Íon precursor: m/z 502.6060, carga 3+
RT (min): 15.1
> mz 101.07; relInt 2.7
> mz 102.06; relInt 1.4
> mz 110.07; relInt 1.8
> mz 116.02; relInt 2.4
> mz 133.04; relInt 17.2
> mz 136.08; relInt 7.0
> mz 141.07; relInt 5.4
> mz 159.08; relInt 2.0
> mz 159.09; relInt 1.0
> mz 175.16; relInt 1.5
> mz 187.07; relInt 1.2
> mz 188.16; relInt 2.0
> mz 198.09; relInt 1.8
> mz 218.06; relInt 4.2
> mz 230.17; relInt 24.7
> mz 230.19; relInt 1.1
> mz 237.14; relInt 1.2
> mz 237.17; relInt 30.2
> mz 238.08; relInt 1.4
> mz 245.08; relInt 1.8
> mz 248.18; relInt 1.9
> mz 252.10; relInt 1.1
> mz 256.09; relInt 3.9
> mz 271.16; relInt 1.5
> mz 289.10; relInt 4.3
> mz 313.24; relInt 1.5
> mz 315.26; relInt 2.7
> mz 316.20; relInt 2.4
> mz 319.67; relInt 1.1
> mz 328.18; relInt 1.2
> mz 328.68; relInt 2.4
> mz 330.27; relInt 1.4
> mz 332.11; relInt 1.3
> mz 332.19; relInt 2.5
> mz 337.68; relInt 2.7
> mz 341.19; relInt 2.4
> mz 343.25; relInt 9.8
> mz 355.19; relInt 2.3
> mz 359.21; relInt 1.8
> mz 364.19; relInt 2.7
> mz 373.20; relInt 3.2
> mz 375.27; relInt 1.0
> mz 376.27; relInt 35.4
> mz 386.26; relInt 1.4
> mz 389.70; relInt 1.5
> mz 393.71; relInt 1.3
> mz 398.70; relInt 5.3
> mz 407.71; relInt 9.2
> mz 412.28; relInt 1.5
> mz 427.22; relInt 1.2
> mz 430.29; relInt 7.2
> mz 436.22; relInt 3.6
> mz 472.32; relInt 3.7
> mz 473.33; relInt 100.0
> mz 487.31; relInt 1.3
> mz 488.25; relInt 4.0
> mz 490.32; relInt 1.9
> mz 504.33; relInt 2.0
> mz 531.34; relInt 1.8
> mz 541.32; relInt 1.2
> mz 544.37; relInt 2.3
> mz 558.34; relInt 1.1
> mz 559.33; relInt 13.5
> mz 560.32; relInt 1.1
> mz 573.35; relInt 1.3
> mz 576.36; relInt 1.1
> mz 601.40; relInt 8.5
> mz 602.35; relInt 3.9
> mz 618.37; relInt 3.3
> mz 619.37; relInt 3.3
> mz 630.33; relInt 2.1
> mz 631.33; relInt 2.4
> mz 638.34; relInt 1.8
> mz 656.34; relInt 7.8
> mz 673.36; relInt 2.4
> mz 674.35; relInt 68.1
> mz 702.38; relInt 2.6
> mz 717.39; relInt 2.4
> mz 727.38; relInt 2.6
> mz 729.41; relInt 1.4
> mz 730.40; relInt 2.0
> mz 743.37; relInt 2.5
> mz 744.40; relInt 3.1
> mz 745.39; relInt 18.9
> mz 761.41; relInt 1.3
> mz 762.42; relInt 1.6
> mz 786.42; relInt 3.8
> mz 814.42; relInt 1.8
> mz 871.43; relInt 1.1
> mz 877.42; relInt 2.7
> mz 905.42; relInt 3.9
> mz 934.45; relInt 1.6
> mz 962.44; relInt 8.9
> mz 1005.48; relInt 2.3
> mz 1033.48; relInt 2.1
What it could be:
- (tmt)-ISEDAC(cam)GAPK(tmt) - 0.99
Mods: a TMT 6/10/11-plex tag on the N-terminus, carbamidomethylation on C6 and a TMT 6/10/11-plex tag on K10; Formula: C58[13C]8H110N14[15N]2O21S; Calculated monoisotopic mass: 1504.7961 Da; Intensity explained: 71%; Bond coverage: 9 of 9; Precursor neutral mass: 1504.796 Da; Residues the ladder does not order: none
Fragment matches: 102.06 immonium E | 133.04 immonium C(cam) | 159.08 DA-CO internal | 187.07 DA internal | 218.06 C(cam)G internal | 230.17 whole tag | 237.17 y2++ | 245.08 ED internal | 289.10 AC(cam)G internal | 315.26 a1 | 332.11 SED internal | 343.25 b1 | 376.27 y1 | 412.28 b2-H2O | 430.29 b2 | 473.33 y2 | 531.34 a3 | 541.32 b3-H2O | 544.37 y3 | 559.33 b3 | 656.34 b4-H2O | 674.35 b4 | 717.39 a5 | 727.38 b5-H2O | 745.39 b5 | 761.41 y5 | 877.42 a6 | 905.42 b6 | 934.45 a7 | 962.44 b7 | 1033.48 b8

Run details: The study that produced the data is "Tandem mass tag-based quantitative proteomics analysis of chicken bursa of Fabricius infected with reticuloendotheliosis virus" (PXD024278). Source organism: Gallus gallus. Bursa ground in liquid nitrogen, TCA/acetone precipitation, SDS lysis, trypsin digestion, TMT labelling and pooling, high-pH reversed-phase fractionation into 6 fractions; nanoLC (EASY-nLC 1000) Q Exactive Plus DDA. Experimental condition: strain: specific-pathogen-free chicken; material: bursa of Fabricius; fraction: 5. Digested with trypsin. Spectra were recorded on Q Exactive Plus using HCD fragmentation.